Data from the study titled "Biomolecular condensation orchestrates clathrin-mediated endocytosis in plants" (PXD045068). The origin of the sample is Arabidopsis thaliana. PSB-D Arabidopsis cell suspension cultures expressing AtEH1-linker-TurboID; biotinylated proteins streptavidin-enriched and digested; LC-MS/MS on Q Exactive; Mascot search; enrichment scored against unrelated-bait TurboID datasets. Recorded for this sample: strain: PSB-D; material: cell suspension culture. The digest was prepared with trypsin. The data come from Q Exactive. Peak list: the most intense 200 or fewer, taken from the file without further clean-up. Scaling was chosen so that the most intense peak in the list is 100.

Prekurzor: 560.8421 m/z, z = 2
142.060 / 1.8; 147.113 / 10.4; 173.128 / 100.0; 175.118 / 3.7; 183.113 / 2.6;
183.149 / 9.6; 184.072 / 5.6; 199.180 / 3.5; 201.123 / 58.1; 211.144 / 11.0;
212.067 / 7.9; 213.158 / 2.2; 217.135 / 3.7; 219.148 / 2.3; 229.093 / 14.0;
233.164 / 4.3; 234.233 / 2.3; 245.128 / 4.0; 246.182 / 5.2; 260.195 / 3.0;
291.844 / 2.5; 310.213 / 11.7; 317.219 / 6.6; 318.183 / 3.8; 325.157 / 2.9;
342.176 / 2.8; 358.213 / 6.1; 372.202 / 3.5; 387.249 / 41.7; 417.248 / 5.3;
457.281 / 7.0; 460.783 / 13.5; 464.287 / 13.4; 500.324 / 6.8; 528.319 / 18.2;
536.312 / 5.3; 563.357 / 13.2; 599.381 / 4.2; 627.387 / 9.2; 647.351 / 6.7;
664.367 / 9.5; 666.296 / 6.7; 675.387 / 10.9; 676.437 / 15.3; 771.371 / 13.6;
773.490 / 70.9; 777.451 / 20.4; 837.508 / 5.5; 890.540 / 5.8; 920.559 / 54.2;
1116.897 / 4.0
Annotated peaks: y1 +K = 147.113; y2 +V = 246.182; y3 +A = 317.219; y4 +F = 464.287; y5 +V = 563.357; y6 +L = 676.437; y7 +P = 773.490; y7++ = 387.249; y8 +F = 920.559; y8++ = 460.783; b2 +TV = 201.123; b2-H2O = 183.113; a2 = 173.128; internal PL-CO = 183.149; internal PL = 211.144; internal LV = 213.158; internal FP-CO = 217.135; internal FP = 245.128; internal PLV = 310.213; internal VFA = 318.183; internal FPL = 358.213; internal VFAV = 417.248; internal VFPL = 457.281; internal PLVFA = 528.319; internal PLVFAV = 627.387
Possible sequences:
#1 TVFPLVFAVK 99%
Chemical formula: C57H89N11O12 | Precursor mass error: +0.4 ppm | Cleavages seen: 8 of 9 | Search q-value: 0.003 | Observed mass: 1119.670 Da | Termini: one end was not made by the enzyme